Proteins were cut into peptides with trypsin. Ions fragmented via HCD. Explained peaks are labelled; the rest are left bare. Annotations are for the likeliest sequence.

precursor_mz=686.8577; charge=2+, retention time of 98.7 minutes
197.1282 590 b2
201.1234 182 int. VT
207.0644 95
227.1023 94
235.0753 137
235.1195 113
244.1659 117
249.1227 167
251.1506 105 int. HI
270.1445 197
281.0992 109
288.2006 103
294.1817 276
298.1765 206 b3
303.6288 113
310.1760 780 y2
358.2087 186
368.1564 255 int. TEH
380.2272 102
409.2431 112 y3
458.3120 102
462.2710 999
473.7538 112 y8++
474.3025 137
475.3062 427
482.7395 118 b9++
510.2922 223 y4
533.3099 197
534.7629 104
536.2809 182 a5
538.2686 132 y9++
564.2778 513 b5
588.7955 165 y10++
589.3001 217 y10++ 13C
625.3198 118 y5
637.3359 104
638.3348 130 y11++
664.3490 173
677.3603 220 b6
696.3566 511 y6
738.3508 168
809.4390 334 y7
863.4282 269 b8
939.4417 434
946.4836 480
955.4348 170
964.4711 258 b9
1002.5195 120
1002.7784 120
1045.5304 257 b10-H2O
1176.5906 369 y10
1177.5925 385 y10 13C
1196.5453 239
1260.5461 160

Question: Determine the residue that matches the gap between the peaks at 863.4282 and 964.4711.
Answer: The residue mass of threonine (T) is 101.0477, which matches the gap of 101.0429.

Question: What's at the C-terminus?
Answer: K (lysine).

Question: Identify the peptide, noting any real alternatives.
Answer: PVTEHIADTVYK
Match probability: 0.99

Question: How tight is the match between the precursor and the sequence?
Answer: A theoretical m/z of 686.8590 puts the error at -1.9 ppm.

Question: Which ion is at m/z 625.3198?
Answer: m/z 625.3198: y5, the last 5 residues (DTVYK), charge 1+.